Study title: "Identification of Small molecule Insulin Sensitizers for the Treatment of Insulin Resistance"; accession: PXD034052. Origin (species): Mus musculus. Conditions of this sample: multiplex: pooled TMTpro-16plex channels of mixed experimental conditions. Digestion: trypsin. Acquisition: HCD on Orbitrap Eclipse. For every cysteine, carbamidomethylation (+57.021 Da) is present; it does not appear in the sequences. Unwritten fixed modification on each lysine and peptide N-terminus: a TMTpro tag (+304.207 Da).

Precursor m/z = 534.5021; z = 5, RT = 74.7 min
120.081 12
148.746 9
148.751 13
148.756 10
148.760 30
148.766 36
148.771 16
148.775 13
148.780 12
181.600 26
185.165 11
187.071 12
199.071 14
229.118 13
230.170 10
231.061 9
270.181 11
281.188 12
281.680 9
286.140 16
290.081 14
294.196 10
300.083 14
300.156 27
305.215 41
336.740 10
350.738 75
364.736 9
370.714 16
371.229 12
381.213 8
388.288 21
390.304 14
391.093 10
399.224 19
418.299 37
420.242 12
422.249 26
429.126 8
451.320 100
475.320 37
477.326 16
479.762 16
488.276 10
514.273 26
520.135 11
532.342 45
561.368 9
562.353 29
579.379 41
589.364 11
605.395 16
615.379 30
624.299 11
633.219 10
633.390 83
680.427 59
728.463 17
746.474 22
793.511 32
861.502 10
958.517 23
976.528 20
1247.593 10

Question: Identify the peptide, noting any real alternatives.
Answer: LGGTIDDCELVEGLVLTQK - confident, 99%

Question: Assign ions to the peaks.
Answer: 451.320 [y1+ +K], 579.379 [y2+ +Q], 680.427 [y3+ +T], 793.511 [y4+ +L], 418.299 [b1+ +L], 475.320 [b2+ +G], 532.342 [b3+ +G], 633.390 [b4+ +T], 746.474 [b5+ +I], 861.502 [b6+ +D], 976.528 [b7+ +D], 561.368 [y2-H2O+], 562.353 [y2-NH3+], 281.680 [y2-NH3++], 615.379 [b4-H2O+], 728.463 [b5-H2O+], 958.517 [b7-H2O+], 1247.593 [b9-H2O+], 390.304 [a1+], 605.395 [a4+], 187.071 [int. EG], 229.118 [int. ID], 231.061 [int. DD], 270.181 [int. GLV], 286.140 [int. VEG], 290.081 [int. CE], 300.156 [int. EGL], 391.093 [int. DDC], 399.224 [int. LVEG], 520.135 [int. DDCE], 305.215 [whole tag]

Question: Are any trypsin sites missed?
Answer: None.